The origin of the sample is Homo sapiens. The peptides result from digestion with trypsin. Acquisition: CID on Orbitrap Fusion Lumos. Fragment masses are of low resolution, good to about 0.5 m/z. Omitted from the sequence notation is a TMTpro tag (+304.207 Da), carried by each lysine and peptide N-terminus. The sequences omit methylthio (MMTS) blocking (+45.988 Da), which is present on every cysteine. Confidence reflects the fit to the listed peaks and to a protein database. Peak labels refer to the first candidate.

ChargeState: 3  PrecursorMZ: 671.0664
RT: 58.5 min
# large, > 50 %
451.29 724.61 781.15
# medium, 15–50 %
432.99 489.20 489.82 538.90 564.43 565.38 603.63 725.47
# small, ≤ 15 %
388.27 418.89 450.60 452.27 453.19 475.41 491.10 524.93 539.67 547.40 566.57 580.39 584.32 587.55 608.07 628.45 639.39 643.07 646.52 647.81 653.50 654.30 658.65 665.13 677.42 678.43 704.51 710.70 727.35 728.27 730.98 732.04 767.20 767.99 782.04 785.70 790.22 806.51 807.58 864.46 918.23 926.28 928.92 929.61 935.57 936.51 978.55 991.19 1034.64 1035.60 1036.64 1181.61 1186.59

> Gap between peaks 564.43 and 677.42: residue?
The spacing of 112.99 matches leucine or isoleucine (L/I), whose residue mass is 113.08.

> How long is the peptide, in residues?
Residues: 12.

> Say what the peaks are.
y1 +K (451.29), y2 +L (564.43), y3 +L (677.42), y4 +E (806.51), y5 +E (935.57), y6 +V (1034.64), y8^2+ +HI (643.07), b3 +EGH (628.45), b4 +V (727.35), b5 +H (864.46), b5^2+ (432.99), b6^2+ +I (489.20), b7^2+ +V (538.90), b8^2+ +E (603.63), b10^2+ +EL (724.61), b11^2+ +L (781.15), y2-NH3 (547.40), precursor-H2O^3+ (665.13), y1 isotope (452.27), y2 isotope (565.38), y3 isotope (678.43), b4 isotope (728.27), y6 isotope (1035.60)

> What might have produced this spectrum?
EGHVHIVEELLK (very high, 99%)

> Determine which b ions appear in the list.
b3, b4, b5, b6, b7, b8, b10 and b11.

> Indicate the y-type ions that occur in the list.
y1, y2, y3, y4, y5, y6 and y8.

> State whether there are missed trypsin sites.
There are none.

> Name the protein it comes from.
Kinase D-interacting substrate of 220 kDa (KIDINS220, Q9ULH0), residues 81 to 92.